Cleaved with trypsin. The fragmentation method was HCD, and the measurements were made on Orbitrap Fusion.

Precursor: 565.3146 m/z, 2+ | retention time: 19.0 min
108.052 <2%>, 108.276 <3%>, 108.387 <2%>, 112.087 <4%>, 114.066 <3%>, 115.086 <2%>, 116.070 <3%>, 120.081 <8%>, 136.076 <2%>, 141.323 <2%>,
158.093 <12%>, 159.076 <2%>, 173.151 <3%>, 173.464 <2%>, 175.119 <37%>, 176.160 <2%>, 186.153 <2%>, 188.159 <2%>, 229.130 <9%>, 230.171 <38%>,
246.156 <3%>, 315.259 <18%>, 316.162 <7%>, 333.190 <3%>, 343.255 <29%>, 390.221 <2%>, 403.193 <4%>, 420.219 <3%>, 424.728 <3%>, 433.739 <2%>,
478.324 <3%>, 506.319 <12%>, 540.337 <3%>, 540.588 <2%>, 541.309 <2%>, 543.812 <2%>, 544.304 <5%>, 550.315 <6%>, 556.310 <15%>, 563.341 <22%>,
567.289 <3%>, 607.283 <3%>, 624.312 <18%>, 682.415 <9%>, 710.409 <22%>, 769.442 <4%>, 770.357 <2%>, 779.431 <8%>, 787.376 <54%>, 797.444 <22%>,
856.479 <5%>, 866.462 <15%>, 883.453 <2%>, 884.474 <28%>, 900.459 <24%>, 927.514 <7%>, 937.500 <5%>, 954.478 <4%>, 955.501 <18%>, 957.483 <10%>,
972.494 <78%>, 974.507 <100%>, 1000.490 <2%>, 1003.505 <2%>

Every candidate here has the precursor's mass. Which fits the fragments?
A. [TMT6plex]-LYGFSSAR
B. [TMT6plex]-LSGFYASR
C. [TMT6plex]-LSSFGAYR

[TMT6plex]-LYGFSSAR, labeled A. The number of matched b and y ions is 13 for A, 6 for B and 4 for C.

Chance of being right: 99%
Fragment ions: Imm-R-NH3 112.09; Imm-F 120.08; Imm-Y 136.08; y(1)-NH3 158.09; SA internal 159.08; y(1) 175.12; y(2)-NH3 229.13; tag ion 230.17; y(2) 246.16; a(1) 315.26; y(3)-NH3 316.16; y(3) 333.19; b(1) 343.26; y(4)-NH3 403.19; y(4) 420.22; a(2) 478.32; b(2) 506.32; precursor-H2O^2+ 556.31; b(3) 563.34; y(5) 567.29; y(6)-NH3 607.28; y(6) 624.31; a(4) 682.42; b(4) 710.41; a(5) 769.44; b(5)-H2O 779.43; y(7) 787.38; b(5) 797.44; a(6) 856.48; b(6)-H2O 866.46; b(6) 884.47; b(7)-H2O 937.50